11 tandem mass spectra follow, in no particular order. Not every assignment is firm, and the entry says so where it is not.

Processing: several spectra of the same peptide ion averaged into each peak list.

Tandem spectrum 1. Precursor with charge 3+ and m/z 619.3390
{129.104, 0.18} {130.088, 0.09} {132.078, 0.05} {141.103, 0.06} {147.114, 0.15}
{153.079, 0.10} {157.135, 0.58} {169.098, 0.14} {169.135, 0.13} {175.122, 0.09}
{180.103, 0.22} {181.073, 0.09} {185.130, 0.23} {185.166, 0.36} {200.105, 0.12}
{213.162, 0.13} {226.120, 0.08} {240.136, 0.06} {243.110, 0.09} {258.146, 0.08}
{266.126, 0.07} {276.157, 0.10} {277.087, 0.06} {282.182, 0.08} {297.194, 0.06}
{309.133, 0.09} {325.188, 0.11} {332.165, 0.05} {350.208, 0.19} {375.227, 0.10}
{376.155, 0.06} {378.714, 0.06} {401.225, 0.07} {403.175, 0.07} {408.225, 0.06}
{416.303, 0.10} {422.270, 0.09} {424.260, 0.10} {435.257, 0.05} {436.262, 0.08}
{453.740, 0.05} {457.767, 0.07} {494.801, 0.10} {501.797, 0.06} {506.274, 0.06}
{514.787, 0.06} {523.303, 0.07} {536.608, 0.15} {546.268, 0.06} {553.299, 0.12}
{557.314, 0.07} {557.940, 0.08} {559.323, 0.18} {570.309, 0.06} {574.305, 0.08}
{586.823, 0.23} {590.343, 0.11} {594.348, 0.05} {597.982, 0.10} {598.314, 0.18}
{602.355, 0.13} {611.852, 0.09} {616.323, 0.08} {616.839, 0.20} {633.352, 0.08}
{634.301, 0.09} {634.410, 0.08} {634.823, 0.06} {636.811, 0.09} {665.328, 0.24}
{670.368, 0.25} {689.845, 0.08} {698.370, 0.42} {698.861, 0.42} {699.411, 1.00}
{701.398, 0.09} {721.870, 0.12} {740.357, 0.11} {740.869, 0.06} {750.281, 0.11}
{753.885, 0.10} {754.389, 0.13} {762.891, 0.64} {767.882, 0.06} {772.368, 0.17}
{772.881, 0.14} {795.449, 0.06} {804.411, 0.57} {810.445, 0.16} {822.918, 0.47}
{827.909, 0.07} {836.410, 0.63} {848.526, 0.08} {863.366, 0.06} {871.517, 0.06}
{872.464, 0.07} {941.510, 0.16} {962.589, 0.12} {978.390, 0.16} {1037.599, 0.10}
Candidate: HQK(co2)PVPALNQPGGIVEK
P(correct): 0.99
Cleavages seen: 8 of 16
Fragment assignments: 129.104 y1-H2O; 130.088 y1-NH3; 147.114 y1; 258.146 y2-H2O; 266.126 b2; 276.157 y2; 350.208 y7^2+; 375.227 y3; 506.274 b9-H2O^2+; 570.309 b10-H2O^2+; 602.355 y6; 611.852 y12^2+; 616.323 b5-H2O; 699.411 y7; 701.398 y14-NH3^2+; 810.445 y8-NH3; 941.510 y9

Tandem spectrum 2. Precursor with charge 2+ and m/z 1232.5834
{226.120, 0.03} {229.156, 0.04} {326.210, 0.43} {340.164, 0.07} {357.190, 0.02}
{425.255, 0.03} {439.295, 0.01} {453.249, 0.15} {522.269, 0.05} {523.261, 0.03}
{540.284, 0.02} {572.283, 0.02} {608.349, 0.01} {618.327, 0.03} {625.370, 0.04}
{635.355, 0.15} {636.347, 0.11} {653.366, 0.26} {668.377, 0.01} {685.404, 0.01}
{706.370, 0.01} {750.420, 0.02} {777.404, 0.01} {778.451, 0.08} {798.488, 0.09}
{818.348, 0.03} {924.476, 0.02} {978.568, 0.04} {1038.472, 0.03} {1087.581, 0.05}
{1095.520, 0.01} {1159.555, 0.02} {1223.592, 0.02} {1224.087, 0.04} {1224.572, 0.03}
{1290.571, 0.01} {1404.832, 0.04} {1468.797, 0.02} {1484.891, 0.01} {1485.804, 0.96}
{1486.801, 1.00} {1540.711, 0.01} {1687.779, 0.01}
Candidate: SNRVDMDQVMNHLFATTDLEK
P(correct): 0.90
Cleavages seen: 8 of 20
Fragment assignments: 572.283 b5; 706.370 y6; 777.404 y7; 818.348 b7; 924.476 y8; 1038.472 b18^2+; 1159.555 b20^2+; 1223.592 precursor-H2O^2+; 1224.087 precursor-NH3^2+; 1224.572 precursor-NH3^2+ 13C; 1290.571 b11; 1540.711 b13; 1687.779 b14

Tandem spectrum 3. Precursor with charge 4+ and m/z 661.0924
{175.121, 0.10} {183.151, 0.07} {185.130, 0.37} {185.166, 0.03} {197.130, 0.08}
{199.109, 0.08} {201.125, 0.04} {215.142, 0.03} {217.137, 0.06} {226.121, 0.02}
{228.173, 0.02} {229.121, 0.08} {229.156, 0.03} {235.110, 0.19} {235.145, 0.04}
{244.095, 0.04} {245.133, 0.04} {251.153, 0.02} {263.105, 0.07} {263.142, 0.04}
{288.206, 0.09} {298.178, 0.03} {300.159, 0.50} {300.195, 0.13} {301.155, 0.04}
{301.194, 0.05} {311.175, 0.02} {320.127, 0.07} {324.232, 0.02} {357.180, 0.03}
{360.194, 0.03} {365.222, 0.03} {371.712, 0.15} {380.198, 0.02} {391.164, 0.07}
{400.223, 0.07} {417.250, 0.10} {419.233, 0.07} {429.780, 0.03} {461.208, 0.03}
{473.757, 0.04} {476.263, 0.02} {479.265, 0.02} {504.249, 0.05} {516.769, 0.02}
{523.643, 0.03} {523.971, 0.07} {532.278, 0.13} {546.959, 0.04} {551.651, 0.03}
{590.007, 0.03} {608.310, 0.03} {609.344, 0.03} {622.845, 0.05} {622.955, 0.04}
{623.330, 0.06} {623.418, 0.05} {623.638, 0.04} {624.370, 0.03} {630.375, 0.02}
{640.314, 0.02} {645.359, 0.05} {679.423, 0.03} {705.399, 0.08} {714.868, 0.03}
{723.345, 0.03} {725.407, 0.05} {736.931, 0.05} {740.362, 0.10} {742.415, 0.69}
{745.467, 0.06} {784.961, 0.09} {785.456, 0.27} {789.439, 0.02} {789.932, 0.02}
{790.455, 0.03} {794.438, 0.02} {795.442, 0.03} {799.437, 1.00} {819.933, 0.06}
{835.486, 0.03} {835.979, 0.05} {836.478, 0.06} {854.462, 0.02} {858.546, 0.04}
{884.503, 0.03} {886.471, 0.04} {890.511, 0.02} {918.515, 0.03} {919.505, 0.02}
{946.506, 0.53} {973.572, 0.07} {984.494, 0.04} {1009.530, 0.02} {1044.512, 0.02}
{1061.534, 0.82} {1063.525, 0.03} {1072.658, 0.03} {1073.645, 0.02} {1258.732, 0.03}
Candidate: GEQPIC(cam)VATC(cam)PLGAIKFGPIDELR
P(correct): 0.90
Cleavages seen: 9 of 23
Fragment assignments: 175.121 y1; 288.206 y2; 371.712 y6^2+; 400.223 y7^2+; 417.250 y3; 473.757 y8^2+; 532.278 y4; 645.359 y5; 742.415 y6; 799.437 y7; 946.506 y8; 1258.732 y11

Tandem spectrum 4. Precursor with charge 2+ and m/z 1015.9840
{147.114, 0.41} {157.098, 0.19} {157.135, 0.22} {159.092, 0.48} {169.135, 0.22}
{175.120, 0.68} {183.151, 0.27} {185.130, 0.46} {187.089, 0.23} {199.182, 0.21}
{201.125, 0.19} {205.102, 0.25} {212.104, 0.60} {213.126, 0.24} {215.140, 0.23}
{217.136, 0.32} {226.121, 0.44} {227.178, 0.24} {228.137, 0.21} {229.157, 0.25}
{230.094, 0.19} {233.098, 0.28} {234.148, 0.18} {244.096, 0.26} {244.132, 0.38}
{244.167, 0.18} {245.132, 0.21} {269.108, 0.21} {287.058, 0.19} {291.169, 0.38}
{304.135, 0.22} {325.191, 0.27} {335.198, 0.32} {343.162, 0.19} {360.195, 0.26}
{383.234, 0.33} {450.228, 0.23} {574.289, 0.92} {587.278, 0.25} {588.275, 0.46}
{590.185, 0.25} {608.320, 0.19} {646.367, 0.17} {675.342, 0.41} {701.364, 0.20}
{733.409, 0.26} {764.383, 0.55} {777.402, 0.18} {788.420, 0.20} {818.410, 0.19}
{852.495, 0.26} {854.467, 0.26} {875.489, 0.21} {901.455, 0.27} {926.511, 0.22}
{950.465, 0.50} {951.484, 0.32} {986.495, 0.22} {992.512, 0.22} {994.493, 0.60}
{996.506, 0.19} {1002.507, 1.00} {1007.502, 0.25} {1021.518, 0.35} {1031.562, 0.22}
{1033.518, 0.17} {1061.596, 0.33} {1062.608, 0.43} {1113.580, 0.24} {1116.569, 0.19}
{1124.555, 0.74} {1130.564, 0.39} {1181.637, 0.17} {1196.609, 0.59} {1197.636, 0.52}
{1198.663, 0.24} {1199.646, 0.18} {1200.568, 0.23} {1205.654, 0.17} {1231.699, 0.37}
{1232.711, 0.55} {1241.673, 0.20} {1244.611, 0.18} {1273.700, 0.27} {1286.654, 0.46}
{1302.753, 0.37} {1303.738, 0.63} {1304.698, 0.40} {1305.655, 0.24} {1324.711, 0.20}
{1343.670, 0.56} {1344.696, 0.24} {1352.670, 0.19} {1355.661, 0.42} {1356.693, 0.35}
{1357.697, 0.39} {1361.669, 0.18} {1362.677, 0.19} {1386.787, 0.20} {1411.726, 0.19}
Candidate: (carb)-WFNESKGFGFITPADGSK
P(correct): 0.99
Cleavages seen: 11 of 17
Fragment assignments: 147.114 y1; 159.092 imm W; 230.094 b1; 234.148 y2; 291.169 y3; 574.289 y6; 675.342 y7; 788.420 y8; 901.455 y17^2+; 992.512 y10; 1007.502 precursor-NH3^2+; 1196.609 y12; 1324.711 y13; 1411.726 y14

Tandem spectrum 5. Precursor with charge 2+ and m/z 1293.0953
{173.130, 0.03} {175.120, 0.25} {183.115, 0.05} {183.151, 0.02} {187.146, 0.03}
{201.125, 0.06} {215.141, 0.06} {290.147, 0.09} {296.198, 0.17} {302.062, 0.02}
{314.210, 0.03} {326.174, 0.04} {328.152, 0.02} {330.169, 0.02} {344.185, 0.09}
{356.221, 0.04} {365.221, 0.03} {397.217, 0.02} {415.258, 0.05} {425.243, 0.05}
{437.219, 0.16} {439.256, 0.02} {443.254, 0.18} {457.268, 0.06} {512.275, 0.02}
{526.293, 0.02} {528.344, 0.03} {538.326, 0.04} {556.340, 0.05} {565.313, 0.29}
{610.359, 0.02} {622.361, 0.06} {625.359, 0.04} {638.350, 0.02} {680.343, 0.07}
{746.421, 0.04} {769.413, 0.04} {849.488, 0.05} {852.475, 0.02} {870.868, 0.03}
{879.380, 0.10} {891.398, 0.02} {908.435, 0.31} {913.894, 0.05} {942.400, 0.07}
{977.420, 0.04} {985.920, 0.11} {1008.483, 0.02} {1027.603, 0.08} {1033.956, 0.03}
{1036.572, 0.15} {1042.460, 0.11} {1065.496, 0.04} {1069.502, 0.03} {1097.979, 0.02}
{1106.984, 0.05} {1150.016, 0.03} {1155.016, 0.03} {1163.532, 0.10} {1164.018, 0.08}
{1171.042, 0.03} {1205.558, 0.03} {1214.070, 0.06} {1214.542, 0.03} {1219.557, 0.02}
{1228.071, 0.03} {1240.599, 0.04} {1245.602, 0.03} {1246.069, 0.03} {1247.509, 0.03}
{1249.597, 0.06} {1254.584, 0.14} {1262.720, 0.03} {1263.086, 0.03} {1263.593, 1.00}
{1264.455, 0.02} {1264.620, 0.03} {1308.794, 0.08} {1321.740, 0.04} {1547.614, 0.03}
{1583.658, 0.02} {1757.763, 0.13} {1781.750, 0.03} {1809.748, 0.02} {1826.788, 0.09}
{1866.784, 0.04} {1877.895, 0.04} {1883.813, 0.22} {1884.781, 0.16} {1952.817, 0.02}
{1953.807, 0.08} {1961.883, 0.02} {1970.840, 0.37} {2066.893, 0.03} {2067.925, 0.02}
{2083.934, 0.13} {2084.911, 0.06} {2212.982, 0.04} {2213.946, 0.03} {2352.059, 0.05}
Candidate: VTLELSGC(cam)PIDANGFCPMDKFDR
P(correct): 0.90
Cleavages seen: 10 of 22
Fragment assignments: 173.130 a2; 175.120 y1; 183.115 b2-H2O; 201.125 b2; 290.147 y2; 296.198 b3-H2O; 314.210 b3; 326.174 internal PID; 330.169 internal ELS; 344.185 internal TLE; 356.221 internal LEL; 397.217 internal PIDA; 415.258 a4; 425.243 b4-H2O; 437.219 y3; 443.254 b4; 457.268 internal TLEL; 528.344 a5; 538.326 b5-H2O; 556.340 b5; 565.313 y4; 625.359 b6-H2O; 680.343 y5; 908.435 y7

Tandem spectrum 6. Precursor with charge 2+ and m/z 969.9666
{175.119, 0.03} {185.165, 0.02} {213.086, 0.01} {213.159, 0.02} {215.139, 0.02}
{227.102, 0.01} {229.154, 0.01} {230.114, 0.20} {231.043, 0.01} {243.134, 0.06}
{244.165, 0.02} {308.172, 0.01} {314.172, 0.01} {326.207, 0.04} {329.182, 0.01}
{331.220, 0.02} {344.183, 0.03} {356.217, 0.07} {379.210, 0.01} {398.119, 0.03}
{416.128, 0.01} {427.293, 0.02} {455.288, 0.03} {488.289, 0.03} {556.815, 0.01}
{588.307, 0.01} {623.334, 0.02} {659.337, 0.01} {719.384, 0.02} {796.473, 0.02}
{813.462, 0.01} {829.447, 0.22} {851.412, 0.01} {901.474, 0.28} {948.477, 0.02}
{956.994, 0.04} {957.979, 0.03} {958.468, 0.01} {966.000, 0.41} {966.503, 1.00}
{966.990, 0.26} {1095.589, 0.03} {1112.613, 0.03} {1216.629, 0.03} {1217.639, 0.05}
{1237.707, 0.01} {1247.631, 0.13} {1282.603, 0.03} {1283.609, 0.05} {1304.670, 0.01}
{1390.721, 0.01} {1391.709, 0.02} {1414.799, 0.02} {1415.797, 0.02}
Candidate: ASRMCSSPETGLSLETAAK
P(correct): 0.60
Fragment assignments: 719.384 y7; 1216.629 y12; 1390.721 y14

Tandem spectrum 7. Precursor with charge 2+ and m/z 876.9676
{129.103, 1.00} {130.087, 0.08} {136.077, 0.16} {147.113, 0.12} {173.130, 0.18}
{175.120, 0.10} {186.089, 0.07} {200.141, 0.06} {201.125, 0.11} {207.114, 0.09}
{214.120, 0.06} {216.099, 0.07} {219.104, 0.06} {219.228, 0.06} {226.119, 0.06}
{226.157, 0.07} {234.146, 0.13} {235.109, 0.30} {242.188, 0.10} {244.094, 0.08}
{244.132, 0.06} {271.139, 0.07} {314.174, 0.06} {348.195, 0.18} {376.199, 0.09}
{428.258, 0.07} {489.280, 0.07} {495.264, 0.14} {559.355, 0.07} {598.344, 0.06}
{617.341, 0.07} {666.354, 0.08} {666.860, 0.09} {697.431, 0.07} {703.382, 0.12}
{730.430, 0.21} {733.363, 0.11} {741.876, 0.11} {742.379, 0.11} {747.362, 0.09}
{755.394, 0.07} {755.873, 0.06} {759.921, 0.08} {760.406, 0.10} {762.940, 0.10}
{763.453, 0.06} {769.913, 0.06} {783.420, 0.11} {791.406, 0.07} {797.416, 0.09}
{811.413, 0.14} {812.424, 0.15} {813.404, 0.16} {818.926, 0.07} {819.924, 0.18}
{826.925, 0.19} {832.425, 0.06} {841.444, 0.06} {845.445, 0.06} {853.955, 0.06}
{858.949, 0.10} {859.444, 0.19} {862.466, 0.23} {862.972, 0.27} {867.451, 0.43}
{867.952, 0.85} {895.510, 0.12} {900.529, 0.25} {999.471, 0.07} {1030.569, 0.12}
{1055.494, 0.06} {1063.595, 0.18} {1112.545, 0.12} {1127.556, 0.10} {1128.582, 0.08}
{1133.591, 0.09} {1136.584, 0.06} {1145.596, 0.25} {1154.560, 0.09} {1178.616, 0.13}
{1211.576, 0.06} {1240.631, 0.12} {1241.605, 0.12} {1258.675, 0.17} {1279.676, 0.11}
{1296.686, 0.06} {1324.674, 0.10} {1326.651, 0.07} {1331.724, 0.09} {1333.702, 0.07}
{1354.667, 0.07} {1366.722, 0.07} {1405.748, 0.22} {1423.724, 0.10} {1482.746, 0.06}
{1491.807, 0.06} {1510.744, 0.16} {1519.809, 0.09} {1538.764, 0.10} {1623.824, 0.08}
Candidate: YAIFIDEINRGNISK
P(correct): 0.99
Cleavages seen: 7 of 14
Fragment assignments: 129.103 y1-H2O; 130.087 y1-NH3; 136.077 imm Y; 147.113 y1; 207.114 a2; 234.146 y2; 235.109 b2; 348.195 b3; 489.280 internal IFID; 495.264 b4; 703.382 y12^2+; 759.921 y13^2+; 760.406 b13^2+; 1030.569 y9; 1128.582 y10-NH3; 1145.596 y10; 1258.675 y11; 1405.748 y12; 1491.807 a13; 1519.809 b13

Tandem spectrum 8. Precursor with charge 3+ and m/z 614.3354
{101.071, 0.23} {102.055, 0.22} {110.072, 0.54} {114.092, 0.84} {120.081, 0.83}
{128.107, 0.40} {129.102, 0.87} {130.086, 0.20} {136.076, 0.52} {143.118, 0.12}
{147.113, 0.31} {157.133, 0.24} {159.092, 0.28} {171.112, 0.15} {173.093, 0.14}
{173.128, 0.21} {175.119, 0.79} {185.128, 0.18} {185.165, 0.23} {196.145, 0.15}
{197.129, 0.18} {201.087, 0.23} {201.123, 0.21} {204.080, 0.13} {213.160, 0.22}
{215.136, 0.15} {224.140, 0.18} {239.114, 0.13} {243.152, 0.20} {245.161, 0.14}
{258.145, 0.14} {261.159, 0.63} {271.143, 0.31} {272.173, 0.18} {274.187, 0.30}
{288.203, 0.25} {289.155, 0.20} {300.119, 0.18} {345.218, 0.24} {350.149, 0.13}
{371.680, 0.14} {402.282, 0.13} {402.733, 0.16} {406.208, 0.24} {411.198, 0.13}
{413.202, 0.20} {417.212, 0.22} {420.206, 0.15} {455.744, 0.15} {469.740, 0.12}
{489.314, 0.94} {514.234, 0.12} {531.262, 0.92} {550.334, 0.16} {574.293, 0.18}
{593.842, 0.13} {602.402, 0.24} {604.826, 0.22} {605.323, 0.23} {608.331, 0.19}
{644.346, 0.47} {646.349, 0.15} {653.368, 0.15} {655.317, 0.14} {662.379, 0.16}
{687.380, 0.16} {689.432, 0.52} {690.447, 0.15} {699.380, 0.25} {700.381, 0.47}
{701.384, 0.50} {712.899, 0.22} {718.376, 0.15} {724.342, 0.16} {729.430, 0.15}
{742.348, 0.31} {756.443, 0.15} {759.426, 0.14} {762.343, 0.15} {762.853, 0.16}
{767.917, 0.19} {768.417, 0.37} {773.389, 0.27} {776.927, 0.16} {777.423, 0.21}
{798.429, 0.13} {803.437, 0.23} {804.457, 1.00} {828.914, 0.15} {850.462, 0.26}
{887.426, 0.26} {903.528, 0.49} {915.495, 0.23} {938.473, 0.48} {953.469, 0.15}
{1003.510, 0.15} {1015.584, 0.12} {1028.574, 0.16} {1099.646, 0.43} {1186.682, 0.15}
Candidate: (ac)-VFQTHSPVVDSISVKR
P(correct): 0.99
Cleavages seen: 14 of 15
Fragment assignments: 101.071 imm Q; 110.072 imm H; 114.092 a1; 120.081 imm F; 173.128 internal SI-CO; 175.119 y1; 197.129 internal PV; 201.123 internal SI; 239.114 internal TH; 245.161 y4^2+; 261.159 a2; 271.143 b2-H2O; 289.155 b2; 345.218 y6^2+; 371.680 b6^2+; 402.282 y3; 402.733 y7^2+; 411.198 b7-H2O^2+; 417.212 b3; 420.206 b7^2+; 469.740 b8^2+; 489.314 y4; 514.234 internal FQTH; 550.334 y10^2+; 593.842 y11^2+; 602.402 y5; 608.331 precursor-H2O^3+; 653.368 y12-H2O^2+; 655.317 b5; 662.379 y12^2+; 689.432 y6; 690.447 y6 13C; 712.899 y13^2+; 724.342 b6-H2O; 742.348 b6; 767.917 y14-H2O^2+; 768.417 y14-NH3^2+; 776.927 y14^2+; 777.423 y14^2+ 13C; 804.457 y7; 850.462 y15^2+; 903.528 y8; 938.473 b8; 1099.646 y10; 1186.682 y11

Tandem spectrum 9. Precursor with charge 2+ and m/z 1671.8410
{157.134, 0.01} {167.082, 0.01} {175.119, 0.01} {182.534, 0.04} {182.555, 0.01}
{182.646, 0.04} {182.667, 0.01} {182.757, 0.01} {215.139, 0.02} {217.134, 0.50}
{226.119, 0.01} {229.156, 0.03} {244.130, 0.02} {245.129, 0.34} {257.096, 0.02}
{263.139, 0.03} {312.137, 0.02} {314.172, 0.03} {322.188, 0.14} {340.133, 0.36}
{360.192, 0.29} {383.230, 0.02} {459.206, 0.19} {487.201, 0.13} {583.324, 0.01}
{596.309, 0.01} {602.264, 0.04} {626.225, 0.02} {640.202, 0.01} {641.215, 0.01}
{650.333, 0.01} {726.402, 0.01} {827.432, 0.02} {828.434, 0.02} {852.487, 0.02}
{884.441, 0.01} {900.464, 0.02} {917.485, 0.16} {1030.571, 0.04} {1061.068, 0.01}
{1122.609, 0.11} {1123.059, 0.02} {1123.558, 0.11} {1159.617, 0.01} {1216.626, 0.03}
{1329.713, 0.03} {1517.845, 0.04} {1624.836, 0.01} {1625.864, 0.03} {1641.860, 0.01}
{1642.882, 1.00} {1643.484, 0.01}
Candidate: DENGQAIRVETSM(ox)PRALELGEIPGIVNDFR
P(correct): 0.90
Cleavages seen: 9 of 29
Fragment assignments: 175.119 y1; 314.172 internal ALE; 322.188 y2; 596.309 internal PGIVND; 650.333 y5; 900.464 y8-NH3; 917.485 y8; 1030.571 y9; 1159.617 y10; 1216.626 y11; 1329.713 y12; 1625.864 y15-NH3; 1642.882 y15

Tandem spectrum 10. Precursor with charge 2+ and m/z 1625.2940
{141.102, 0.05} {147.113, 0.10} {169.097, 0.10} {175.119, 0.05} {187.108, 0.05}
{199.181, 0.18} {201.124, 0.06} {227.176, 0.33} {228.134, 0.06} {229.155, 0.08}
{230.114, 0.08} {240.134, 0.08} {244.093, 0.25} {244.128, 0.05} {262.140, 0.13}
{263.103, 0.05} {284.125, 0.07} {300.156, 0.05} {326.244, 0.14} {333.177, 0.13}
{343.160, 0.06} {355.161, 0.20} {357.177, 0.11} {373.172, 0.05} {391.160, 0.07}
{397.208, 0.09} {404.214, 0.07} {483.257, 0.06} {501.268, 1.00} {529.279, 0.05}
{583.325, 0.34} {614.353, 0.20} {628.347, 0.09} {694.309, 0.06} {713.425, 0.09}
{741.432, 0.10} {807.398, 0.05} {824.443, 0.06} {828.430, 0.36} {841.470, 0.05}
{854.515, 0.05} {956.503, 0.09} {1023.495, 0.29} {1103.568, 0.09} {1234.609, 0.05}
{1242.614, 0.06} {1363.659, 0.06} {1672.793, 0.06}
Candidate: GLEM(ox)GTVYHALGSQIDVVEMFDQVIPAADK
P(correct): 0.75
Other contenders: GLEMGTVYHALGSQIDVVEM(ox)FDQVIPAADK, probability 0.10
Positional isomers that this scan does not fully resolve.
Fragment assignments (best match): 147.113 y1; 240.134 internal PAA; 244.128 y2-H2O; 262.140 y2; 300.156 b3; 333.177 y3; 343.160 internal DQV; 355.161 internal PAAD; 357.177 internal QID; 391.160 internal FDQ; 404.214 y4; 483.257 y5-H2O; 501.268 y5; 614.353 y6; 713.425 y7; 824.443 y8-NH3; 841.470 y8; 956.503 y9; 1103.568 y10; 1234.609 y11; 1363.659 y12

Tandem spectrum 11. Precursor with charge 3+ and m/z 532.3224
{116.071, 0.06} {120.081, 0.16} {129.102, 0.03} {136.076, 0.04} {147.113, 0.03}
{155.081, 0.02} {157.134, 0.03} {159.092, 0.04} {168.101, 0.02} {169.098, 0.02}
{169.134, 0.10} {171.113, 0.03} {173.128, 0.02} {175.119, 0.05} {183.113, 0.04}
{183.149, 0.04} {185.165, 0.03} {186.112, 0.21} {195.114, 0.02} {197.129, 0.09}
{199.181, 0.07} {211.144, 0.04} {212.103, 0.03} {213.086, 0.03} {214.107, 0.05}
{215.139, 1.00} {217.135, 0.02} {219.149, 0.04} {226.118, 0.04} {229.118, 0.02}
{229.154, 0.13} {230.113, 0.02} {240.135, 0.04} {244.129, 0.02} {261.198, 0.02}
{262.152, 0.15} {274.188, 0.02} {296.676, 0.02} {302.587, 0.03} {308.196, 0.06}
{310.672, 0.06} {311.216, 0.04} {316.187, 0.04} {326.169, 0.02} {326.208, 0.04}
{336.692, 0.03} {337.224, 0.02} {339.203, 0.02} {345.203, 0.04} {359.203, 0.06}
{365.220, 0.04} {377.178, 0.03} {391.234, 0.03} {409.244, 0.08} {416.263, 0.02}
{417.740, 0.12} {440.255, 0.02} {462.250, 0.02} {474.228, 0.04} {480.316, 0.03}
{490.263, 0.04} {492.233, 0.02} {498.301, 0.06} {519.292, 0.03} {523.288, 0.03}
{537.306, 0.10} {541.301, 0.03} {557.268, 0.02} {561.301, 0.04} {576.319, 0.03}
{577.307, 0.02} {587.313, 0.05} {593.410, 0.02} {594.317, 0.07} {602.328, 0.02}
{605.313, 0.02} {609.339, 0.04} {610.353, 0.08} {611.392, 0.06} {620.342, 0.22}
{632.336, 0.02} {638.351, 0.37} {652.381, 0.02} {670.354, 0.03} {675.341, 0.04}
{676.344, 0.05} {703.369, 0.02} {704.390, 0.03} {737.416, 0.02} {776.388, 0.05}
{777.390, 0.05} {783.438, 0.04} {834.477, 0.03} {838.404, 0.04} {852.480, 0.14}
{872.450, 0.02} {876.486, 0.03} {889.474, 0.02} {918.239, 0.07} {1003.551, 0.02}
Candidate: LGIPVILLTNALDSR
P(correct): 0.90
Cleavages seen: 11 of 14
Fragment assignments: 171.113 b2; 175.119 y1; 262.152 y2; 377.178 y3; 480.316 b5; 490.263 y4; 561.301 y5; 593.410 b6; 675.341 y6; 776.388 y7; 872.450 y8-NH3; 889.474 y8

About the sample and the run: In terms of species, the sample is from Escherichia coli. Fragmentation mode: HCD.